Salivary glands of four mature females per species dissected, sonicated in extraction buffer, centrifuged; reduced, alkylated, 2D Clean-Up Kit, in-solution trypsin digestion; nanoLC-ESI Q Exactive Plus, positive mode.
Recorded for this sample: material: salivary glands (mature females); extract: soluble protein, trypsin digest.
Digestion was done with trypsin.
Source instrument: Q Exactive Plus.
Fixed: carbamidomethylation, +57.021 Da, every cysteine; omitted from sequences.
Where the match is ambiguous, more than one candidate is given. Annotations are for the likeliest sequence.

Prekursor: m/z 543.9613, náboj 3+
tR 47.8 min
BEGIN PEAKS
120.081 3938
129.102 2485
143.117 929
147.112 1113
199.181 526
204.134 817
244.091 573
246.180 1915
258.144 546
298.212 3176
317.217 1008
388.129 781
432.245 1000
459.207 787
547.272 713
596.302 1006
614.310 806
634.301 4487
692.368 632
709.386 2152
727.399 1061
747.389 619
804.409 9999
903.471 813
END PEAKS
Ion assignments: 147.112 = y1 +K | 204.134 = y2 +G | 317.217 = y3 +L | 432.245 = y4 +D | 547.272 = y5 +D | 634.301 = y6 +S | 747.389 = y7 +L | 804.409 = y8 +G | 903.471 = y9 +V | 258.144 = b3 +VGT | 614.310 = b6 +LDQ | 727.399 = b7 +L | 596.302 = b6-H2O | 709.386 = b7-H2O | 129.102 = a2 | 244.091 = int DQ
Proposed sequence: VGTLDQLVGLSDDLGK
Conf.: near certain, 99%
Alternatives: none found
Modified residues: none; Chemical formula: C70H120N18O26; Precursor mass error: -0.0 ppm; Intensity explained: 70%; Bond coverage: 11 of 15; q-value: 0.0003; Measured neutral mass: 1628.862 Da; Order taken from the database: V1-T3, L4-Q6